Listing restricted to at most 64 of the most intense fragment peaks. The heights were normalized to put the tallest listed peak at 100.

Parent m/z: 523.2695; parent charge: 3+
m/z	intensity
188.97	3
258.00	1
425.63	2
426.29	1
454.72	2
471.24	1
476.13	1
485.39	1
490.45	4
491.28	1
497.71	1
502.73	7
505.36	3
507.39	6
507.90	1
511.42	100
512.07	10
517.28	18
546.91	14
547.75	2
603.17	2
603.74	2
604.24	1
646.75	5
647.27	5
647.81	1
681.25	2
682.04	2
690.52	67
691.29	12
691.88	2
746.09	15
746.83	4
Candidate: STSSLLEACTFRRP
Estimated confidence: good, 90%
Modifications: none; Elemental formula: C66H110N20O22S; Precursor mass error: +2.7 ppm; Share of listed intensity explained: 37%; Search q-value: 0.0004; Specificity: one end was not made by the enzyme
Ions assigned: y8++ at 490.45 | y9++ at 546.91 | y11++ at 646.75 | y12++ at 690.52 | b2+ at 188.97 | parent-H2O+++ at 517.28

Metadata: The sample analysed here came from Homo sapiens. The protease here was trypsin. Instrument used: LTQ Orbitrap Velos. MS2 resolution: low (0.5 m/z tolerance).